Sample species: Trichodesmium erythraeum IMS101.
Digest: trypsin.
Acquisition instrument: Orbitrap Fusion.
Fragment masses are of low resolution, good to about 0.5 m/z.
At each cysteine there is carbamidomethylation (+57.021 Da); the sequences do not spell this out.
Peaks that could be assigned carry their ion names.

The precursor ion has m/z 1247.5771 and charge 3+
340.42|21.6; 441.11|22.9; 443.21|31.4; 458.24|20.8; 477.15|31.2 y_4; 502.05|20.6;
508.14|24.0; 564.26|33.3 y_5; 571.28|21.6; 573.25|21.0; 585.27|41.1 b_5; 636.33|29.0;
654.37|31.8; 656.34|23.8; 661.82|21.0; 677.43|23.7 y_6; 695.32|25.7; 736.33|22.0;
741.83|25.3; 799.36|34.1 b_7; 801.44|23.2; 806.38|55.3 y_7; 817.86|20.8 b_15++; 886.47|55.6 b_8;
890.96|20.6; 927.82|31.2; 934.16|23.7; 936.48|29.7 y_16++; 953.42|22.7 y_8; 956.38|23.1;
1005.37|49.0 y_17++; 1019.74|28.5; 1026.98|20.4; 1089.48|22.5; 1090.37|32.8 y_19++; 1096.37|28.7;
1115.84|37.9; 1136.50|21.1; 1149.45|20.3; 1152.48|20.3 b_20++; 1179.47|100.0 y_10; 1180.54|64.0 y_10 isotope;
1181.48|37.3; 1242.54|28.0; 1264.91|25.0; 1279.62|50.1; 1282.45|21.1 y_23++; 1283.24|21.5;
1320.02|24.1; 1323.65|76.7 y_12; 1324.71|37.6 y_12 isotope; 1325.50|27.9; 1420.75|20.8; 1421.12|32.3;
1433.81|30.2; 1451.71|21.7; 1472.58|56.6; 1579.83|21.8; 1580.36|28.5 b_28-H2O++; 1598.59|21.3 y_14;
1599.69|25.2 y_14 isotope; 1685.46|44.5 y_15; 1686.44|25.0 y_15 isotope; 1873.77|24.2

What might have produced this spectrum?
KVEIDTLSYQEGAQAVHWSCDGSPEFEISNSTR - 99%

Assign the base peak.
The peak at m/z 1179.47 comes from y_10, that is, the last 10 residues (PEFEISNSTR), charge 1+.

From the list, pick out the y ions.
y4, y5, y6, y7, y8, y10, y12, y14, y15, y16, y17, y19 and y23.

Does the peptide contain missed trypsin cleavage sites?
The peptide has 1, after K1.

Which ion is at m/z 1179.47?
m/z 1179.47 = y_10; the last 10 residues (PEFEISNSTR), charge 1+.